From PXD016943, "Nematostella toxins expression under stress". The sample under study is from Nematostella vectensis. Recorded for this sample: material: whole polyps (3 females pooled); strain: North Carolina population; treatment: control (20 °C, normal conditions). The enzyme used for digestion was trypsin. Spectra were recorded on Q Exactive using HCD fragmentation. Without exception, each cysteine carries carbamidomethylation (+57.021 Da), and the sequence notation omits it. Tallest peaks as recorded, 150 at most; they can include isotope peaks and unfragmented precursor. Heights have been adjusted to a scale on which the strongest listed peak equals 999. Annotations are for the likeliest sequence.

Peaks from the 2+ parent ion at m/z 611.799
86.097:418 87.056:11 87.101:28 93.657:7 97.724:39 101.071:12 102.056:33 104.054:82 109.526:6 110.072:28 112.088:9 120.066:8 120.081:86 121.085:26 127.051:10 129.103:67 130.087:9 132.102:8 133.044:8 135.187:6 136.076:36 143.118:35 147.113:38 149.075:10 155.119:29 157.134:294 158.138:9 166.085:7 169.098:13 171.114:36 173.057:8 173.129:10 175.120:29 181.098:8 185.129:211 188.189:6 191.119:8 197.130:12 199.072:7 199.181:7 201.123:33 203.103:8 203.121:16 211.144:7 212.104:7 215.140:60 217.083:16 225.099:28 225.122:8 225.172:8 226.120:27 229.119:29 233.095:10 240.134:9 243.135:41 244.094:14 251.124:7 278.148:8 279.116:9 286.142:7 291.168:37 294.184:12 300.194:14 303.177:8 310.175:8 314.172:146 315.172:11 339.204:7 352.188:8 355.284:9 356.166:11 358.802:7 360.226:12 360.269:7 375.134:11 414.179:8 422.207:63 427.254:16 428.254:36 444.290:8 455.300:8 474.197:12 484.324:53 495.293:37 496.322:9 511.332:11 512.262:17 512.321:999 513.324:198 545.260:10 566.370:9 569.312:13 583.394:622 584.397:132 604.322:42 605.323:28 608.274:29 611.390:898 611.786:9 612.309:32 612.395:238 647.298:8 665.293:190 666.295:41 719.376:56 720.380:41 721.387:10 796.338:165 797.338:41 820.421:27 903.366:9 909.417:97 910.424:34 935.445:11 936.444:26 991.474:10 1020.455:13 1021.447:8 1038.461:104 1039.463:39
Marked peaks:
- y1, 147.113
- y3, 291.168
- y4, 422.207
- y6, 608.274
- y7, 665.293
- y8, 796.338
- y9, 909.417
- y10, 1038.461
- b2, 185.129
- b3, 314.172
- b4, 427.254
- y1-18, 129.103
- y1-17, 130.087
- y10-18, 1020.455
- a2, 157.134
- internal IE-28, 215.140
- internal IE-18, 225.122
- internal IE, 243.135
- internal GGE, 244.094
- internal MGGE, 375.134
- L/I immonium, 86.097
- E immonium, 102.056
- M immonium, 104.054
- L/I immonium+i, 87.101
- a2+i, 158.138
- b3+i, 315.172
- y7+i, 666.295
- y8+i, 797.338
- y9+i, 910.424
- y10+i, 1039.463
Likeliest peptide: AIELMGGEMGSK [99%]
Chemical formula: C50H87N13O18S2
Theoretical neutral mass: 1221.5733 Da
Backbone bonds with an ion: 8 of 11
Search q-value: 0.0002
From protein: fumarate hydratase (NEMVEDRAFT_v1g237597, A7SYK1)